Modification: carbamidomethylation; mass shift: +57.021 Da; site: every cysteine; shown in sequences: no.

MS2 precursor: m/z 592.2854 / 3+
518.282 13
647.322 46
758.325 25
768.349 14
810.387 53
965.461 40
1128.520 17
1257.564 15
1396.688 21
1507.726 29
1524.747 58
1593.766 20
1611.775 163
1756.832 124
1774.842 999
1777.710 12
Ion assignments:
518.282,y4
647.322,y5 +E
810.387,y6 +Y
1396.688,y10
1524.747,y11 +Q
1611.775,y12 +S
965.461,b7
1128.520,b8 +Y
1257.564,b9 +E
758.325,b11²⁺ +EE
1507.726,y11-NH3
1593.766,y12-H2O
1774.842,precursor
Sequences that fit:
1) YSQKEDK(+86.04)YEEEIK (confidence 70%)
2) YSQK(+86.04)EDKYEEEIK (confidence 15%)
3) something else (confidence 15%)
Too few site-determining ions to place the modification firmly.

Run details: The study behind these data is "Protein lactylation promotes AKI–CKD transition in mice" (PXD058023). Sample origin: Mus musculus. Sample details: material: kidney. Cleavage enzyme: trypsin. Instrument for these spectra: timsTOF Pro. The software merged each recognised isotope cluster into one peak at charge 1.